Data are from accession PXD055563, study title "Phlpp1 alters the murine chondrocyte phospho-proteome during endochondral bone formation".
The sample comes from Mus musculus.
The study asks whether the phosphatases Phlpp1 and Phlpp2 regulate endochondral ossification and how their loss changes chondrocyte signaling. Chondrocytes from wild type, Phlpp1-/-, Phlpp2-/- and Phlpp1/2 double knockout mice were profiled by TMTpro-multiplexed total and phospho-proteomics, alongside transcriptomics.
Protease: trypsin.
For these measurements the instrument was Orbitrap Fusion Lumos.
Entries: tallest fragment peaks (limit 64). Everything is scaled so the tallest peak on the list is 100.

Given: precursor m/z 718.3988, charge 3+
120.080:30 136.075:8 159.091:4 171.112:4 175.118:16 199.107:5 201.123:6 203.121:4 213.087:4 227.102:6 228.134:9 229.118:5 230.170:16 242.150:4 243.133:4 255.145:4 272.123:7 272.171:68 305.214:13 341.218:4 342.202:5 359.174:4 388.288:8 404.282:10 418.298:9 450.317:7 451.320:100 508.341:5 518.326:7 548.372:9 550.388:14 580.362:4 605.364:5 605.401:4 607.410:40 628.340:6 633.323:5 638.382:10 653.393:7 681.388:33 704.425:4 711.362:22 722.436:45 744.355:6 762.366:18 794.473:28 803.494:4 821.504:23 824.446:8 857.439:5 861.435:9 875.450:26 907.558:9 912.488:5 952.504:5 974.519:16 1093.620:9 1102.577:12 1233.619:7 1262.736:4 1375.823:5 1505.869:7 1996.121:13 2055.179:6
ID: LGFSEVELVQMVVDGVK(tmtpro)
Estimated probability: 99%
Modified residues: a TMTpro tag on K17; Chemical formula: C91[13C]7H162N20[15N]2O29S; Backbone bonds with an ion: 12 of 16; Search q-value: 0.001; Residues whose order the peaks leave open: L1-G2, F3-V6
Peaks accounted for: 451.320 (y1) | 722.436 (y4) | 607.410 (y3) | 120.080 (immonium F) | 875.450 (b8) | 821.504 (y5) | 762.366 (b7) | 974.519 (b9) | 550.388 (y2) | 305.214 (intact tag) | 1102.577 (b10) | 228.134 (int VQ) | 1233.619 (b11) | 272.123 (int VDG) | 201.123 (int EV-28) | 744.355 (b7-18) | 633.323 (b6) | 857.439 (b8-18) | 342.202 (int VEL) | 229.118 (int EV) | 803.494 (y5-18) | 359.174 (int VQM) | 243.133 (int EL) | 171.112 (b2) | 341.218 (int LVQ) | 704.425 (y4-18)